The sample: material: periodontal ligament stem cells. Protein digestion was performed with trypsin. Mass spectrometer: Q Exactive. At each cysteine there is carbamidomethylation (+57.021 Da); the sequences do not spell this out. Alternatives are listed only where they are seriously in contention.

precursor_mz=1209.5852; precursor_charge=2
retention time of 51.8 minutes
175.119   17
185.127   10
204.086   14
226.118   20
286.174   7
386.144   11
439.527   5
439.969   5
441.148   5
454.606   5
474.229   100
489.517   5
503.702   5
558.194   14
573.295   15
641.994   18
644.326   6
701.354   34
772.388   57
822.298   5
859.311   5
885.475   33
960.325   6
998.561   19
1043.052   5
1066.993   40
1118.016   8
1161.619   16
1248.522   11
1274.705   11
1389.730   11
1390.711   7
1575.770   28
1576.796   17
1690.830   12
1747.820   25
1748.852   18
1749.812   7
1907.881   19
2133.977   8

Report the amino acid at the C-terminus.
Arginine (R)

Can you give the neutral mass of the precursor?
2417.156 Da, which is the difference m/z − 1.00728 multiplied by 2.

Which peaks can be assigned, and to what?
y1 +R: 175.119
y4 +PSD: 474.229
y5 +V: 573.295
y6 +A: 644.326
y7 +G: 701.354
y8 +A: 772.388
y9 +I: 885.475
y10 +L: 998.561
y11 +Y: 1161.619
y12 +L: 1274.705
y13 +D: 1389.730
y16 +N[+0.9840]GE: 1690.830
y17 +G: 1747.820
y18 +C: 1907.881
y20++ +PQ: 1066.993
b2 +AL: 185.127
b3 +T: 286.174
internal-PQ: 226.118
internal-PQC: 386.144
internal-PQCGN[+0.9840]: 558.194

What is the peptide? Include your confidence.
  ALTPQCGN[+0.9840]GEDLYLIAGAVPSDR (0.95)

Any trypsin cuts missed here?
No missed sites.

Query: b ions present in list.
b2 and b3.